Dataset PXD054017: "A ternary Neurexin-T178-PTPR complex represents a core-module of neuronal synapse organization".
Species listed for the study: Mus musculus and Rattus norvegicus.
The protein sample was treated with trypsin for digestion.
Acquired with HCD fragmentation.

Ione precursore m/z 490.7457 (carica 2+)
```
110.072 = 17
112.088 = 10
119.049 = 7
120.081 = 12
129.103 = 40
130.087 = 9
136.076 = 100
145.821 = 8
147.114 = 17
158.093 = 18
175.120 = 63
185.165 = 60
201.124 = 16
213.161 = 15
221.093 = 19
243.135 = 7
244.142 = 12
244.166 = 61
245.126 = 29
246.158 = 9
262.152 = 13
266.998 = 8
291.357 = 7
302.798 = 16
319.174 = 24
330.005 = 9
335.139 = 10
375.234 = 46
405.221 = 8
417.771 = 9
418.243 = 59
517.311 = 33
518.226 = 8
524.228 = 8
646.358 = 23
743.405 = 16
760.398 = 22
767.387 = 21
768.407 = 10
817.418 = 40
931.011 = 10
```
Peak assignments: y1 (175.120), y2 (262.152), y3 (319.174), y4 (418.243), y5 (517.311), y6 (646.358), y7 (760.398), y8 (817.418), b2 (221.093), b3 (335.139), y1-NH3 (158.093), y2-H2O (244.142), y2-NH3 (245.126), immonium R-NH3 (112.088), immonium Y (136.076)
Putative IDs:
  YGNEVVGSR (near certain)
Elemental formula: C41H65N13O15
Calculated mass: 979.4723 Da
Observed mass: 979.477 Da